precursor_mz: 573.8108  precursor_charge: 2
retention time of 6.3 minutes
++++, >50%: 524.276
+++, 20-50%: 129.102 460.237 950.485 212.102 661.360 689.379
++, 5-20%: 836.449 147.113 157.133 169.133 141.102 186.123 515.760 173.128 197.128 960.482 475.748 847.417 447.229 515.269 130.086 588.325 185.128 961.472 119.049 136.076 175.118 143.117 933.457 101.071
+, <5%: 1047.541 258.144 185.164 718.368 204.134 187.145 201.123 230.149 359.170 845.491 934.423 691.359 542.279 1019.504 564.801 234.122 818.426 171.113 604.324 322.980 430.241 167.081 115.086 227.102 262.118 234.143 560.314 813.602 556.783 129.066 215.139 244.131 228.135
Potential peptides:
1) VPNFTKPSEK (99%)
Elemental formula: C52H83N13O16 | Monoisotopic mass: 1145.6081 Da | Precursor mass error: -0.9 ppm | Share of listed intensity explained: 59% | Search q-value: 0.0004 | Protein's organism: Dictyostelium discoideum
Marked peaks: 129.10 y1-H2O, 130.09 y1-NH3, 147.11 y1, 169.13 a2, 197.13 b2, 212.10 int PN, 230.15 int TK, 234.12 int NF-CO, 258.14 y2-H2O, 262.12 int NF, 359.17 int PNF, 460.24 y4, 475.75 y8 2+, 515.27 y9-H2O 2+, 515.76 y9-NH3 2+, 524.28 y9 2+, 564.80 p-H2O 2+, 689.38 y6, 836.45 y7, 933.46 y8-NH3, 950.49 y8, 1047.54 y9

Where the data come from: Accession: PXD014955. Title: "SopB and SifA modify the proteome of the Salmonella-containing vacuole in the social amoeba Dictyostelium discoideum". Species listed for the study: Dictyostelium discoideum and Salmonella enterica subsp. enterica serovar Typhimurium str. 14028S. The digesting enzyme was trypsin. For these measurements the instrument was Q Exactive and fragmentation was done by HCD.